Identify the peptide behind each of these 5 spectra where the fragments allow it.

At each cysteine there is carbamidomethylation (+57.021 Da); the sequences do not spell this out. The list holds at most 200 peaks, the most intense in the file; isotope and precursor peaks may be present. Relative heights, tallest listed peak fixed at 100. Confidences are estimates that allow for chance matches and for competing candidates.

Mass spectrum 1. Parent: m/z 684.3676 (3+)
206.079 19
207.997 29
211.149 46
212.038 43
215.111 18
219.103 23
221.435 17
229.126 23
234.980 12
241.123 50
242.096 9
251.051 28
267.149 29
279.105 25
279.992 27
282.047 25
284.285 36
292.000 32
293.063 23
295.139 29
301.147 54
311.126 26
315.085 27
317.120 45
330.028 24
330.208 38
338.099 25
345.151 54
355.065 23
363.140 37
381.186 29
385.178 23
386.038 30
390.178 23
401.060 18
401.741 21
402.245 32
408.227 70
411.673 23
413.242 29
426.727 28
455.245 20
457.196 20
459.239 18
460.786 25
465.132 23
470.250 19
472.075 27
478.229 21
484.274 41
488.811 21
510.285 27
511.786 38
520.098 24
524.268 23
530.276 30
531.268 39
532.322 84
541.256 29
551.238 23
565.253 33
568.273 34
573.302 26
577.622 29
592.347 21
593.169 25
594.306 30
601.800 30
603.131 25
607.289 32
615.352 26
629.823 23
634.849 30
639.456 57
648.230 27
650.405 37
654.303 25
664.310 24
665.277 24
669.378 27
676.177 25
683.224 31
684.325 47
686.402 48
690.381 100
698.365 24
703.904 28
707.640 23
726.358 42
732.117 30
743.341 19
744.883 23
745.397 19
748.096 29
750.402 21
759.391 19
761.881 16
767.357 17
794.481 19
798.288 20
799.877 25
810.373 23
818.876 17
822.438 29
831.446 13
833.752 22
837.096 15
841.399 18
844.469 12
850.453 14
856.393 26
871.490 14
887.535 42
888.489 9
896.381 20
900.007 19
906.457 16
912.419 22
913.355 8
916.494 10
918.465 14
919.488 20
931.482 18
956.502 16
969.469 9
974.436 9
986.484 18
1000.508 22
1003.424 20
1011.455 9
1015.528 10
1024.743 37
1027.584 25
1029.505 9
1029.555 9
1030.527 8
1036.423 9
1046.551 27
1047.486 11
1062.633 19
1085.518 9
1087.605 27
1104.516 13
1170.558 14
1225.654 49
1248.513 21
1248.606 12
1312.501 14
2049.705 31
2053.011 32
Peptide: FFLPLGSGSVQDLPTMLTK
Chance of being right: 90%
Fragment matches: 267.15 is a2+; 295.14 is b2+; 402.25 is y7++; 408.23 is b3+; 573.30 is y10++; 690.38 is y6+; 822.44 is y16++; 906.46 is b9+; 1029.51 is y9-NH3+; 1046.55 is y9+; 1248.61 is b12+

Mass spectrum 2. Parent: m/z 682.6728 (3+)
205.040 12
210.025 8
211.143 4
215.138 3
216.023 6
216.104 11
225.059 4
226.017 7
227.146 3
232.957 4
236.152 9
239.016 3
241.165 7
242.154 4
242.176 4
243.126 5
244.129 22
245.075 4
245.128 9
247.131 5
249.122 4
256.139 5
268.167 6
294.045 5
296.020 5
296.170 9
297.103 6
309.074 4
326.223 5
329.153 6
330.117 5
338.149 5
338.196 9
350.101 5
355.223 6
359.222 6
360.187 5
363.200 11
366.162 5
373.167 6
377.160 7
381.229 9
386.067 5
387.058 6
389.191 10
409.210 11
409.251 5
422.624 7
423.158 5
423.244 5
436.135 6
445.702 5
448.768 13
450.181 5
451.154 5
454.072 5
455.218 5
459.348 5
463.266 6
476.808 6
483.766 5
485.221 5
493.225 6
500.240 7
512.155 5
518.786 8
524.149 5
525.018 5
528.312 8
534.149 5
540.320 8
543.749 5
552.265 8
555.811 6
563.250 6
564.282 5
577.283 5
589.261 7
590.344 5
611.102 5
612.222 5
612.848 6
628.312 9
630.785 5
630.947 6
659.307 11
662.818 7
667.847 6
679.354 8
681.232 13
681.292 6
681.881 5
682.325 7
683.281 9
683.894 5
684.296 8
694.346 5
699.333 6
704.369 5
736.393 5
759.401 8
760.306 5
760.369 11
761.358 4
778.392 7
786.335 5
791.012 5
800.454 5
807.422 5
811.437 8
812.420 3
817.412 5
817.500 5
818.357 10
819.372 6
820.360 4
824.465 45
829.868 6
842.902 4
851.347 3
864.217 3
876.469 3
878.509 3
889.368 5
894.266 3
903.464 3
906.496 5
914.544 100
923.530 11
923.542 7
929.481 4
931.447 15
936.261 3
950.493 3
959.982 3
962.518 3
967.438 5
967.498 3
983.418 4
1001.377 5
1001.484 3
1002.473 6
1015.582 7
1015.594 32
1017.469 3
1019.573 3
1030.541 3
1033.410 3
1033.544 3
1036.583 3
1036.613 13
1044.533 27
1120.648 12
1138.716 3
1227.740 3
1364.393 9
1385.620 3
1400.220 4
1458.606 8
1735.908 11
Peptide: IM(+15.99)EDLAELILETSYDKF
Chance of being right: 90%
Fragment matches: 409.21 is y3+; 493.23 is y8-NH3++; 659.31 is y5+; 679.35 is y11++; 818.36 is b7+; 931.45 is b8+; 1002.47 is y8+; 1044.53 is b9+

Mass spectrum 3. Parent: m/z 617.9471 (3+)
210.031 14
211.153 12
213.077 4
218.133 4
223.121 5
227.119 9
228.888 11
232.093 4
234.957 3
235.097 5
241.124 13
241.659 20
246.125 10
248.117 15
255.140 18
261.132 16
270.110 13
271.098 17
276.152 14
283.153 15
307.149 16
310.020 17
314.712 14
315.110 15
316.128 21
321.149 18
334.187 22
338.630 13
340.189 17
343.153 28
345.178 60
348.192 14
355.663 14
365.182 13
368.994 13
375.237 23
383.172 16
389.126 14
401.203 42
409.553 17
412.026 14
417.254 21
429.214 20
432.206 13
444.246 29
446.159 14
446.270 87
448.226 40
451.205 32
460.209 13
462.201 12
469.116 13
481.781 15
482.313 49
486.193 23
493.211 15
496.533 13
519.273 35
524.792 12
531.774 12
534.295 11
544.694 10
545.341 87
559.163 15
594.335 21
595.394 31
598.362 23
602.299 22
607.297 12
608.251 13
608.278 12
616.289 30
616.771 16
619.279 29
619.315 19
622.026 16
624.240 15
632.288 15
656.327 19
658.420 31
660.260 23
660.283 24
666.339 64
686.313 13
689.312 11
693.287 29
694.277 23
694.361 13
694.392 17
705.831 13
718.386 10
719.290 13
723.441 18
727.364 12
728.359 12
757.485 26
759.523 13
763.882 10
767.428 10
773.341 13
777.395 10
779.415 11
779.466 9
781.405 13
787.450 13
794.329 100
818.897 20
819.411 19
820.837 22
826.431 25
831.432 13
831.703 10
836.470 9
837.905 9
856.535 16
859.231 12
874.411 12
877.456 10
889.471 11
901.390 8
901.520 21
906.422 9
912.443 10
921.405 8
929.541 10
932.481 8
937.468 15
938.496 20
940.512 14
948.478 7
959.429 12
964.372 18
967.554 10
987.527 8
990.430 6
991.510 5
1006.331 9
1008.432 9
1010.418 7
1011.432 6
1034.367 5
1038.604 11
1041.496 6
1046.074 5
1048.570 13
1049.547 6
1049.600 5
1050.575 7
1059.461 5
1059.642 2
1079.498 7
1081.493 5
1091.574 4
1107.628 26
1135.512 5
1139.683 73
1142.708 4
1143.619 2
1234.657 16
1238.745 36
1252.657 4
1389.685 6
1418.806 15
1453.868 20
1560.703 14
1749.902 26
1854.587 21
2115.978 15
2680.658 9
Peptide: CLWEALADVTNDDMAK
Chance of being right: 90%
Fragment matches: 246.13 is a2+; 338.63 is y6-NH3++; 432.21 is a3+; 460.21 is b3+; 632.29 is y12++; 660.28 is b5+; 693.29 is y6+; 794.33 is y7+; 959.43 is b8+; 990.43 is y9-H2O+; 1008.43 is y9+; 1560.70 is y14-H2O+

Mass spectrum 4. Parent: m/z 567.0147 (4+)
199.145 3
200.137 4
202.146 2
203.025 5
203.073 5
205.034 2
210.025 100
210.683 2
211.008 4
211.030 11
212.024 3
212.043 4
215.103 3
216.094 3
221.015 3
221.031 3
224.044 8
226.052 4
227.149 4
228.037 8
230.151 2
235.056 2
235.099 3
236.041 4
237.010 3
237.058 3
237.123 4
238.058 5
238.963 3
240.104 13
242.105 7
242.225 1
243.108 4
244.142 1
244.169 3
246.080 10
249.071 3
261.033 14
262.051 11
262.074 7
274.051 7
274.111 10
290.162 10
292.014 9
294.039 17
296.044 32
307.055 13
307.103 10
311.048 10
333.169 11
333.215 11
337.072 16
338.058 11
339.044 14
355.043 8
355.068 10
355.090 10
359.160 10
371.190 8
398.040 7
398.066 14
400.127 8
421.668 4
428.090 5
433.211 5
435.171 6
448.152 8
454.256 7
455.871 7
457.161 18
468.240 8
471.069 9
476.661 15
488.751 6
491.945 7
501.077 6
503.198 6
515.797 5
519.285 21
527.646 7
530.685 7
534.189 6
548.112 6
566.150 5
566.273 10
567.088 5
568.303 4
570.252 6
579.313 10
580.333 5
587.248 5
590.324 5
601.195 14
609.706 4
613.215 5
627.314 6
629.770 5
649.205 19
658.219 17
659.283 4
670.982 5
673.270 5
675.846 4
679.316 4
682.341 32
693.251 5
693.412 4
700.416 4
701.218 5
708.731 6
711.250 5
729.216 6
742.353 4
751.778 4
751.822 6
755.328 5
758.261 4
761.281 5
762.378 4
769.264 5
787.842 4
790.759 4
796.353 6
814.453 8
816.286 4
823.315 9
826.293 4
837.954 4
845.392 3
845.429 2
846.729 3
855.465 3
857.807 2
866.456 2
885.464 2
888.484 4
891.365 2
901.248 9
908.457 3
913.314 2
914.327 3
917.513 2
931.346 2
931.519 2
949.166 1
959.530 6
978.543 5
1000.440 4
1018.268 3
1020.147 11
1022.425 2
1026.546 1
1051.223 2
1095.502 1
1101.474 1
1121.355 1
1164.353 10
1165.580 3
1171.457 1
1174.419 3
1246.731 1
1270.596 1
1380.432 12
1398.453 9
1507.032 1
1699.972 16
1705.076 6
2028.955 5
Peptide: SAGLENSHVDM(+15.99)TEDAITALM(+15.99)K
Chance of being right: 60%
Fragment matches: 216.09 is b3+; 230.15 is y2-CH4SO+; 290.16 is y5++; 570.25 is b11-H2O++; 579.31 is y5+; 629.77 is b12++; 796.35 is b8+

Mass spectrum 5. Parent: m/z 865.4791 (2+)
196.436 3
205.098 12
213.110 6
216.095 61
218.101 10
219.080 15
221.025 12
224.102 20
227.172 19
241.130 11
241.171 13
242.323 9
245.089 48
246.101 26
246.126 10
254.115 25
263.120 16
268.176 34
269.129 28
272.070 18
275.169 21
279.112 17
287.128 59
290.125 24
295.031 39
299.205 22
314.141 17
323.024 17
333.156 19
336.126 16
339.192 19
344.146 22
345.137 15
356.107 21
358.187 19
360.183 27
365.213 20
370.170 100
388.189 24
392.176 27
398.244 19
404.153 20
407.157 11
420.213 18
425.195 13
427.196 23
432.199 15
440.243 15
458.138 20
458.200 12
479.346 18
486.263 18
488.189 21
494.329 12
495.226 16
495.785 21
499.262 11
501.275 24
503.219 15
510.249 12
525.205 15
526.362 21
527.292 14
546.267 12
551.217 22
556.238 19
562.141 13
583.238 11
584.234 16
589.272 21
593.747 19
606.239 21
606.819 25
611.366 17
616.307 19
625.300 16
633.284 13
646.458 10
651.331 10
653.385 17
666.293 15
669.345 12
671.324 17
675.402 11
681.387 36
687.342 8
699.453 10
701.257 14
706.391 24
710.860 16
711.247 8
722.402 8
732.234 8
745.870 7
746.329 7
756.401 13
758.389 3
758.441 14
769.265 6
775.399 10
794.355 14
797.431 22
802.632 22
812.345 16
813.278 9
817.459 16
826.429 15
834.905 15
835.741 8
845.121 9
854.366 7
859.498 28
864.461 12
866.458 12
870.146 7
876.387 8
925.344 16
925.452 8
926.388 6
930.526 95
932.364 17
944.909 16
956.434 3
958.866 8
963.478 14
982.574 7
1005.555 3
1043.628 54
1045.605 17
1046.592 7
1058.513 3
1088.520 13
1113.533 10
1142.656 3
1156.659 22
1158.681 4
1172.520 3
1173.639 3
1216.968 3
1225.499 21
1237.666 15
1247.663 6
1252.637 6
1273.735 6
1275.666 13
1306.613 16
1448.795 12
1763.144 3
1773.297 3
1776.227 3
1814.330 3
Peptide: ATNTWLIATLIDELR
Chance of being right: 90%
Fragment matches: 269.13 is b3-H2O+; 370.17 is b4-H2O+; 388.19 is b4+; 669.35 is b6-H2O+; 687.34 is b6+; 758.44 is y6+; 859.50 is y7+; 930.53 is y8+; 1043.63 is y9+

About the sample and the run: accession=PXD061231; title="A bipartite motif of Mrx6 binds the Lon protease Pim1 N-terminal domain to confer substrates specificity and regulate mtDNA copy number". Sample species: Saccharomyces cerevisiae. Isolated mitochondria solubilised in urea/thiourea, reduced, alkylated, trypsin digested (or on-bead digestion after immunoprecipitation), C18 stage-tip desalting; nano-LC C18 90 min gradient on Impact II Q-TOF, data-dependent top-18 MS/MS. Cleavage enzyme: trypsin. Measured on impact II. Multiply charged fragments may be listed at their singly charged m/z, since the data were charge-deconvoluted.